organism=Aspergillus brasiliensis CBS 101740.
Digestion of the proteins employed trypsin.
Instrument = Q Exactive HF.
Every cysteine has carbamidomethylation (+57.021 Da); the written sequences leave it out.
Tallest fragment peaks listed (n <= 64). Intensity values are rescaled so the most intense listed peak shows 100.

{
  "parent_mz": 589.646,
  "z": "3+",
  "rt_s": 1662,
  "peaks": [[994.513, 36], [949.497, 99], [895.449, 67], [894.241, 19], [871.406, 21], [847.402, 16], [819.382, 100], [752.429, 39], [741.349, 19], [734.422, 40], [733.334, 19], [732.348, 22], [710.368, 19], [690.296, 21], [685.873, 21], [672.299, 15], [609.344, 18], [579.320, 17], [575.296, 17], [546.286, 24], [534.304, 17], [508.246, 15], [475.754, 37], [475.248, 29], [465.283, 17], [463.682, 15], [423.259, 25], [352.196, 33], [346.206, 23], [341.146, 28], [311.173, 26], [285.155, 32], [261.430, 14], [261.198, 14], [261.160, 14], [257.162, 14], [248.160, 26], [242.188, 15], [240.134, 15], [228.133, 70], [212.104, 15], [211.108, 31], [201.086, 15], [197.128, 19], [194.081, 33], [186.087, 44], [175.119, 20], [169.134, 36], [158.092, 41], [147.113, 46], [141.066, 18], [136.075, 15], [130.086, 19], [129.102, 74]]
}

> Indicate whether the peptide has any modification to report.
No, none.

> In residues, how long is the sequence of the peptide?
17 residues long.

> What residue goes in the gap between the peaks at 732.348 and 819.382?
Observed difference: 87.034. Matching residue: serine (S). Residue mass: 87.032.

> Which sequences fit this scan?
ITHISVTPVSGEAEAQK (0.99)

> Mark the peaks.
[(819.382, "y8"), (129.102, "y1-H2O"), (147.113, "y1"), (734.422, "b7-H2O"), (752.429, "b7"), (352.196, "b3"), (475.248, "y4"), (546.286, "y5"), (346.206, "y3"), (732.348, "y7"), (130.086, "y1-NH3"), (197.128, "b2-H2O"), (465.283, "b4"), (534.304, "b5-H2O"), (257.162, "y2-H2O")]
Probable second peptide in the scan: NAVGQTFVDTK, charge 2, m/z 590.30; its peaks: b2 186.087, y2 248.160, b3 285.155, y6 710.368, y8 895.449, y9 994.513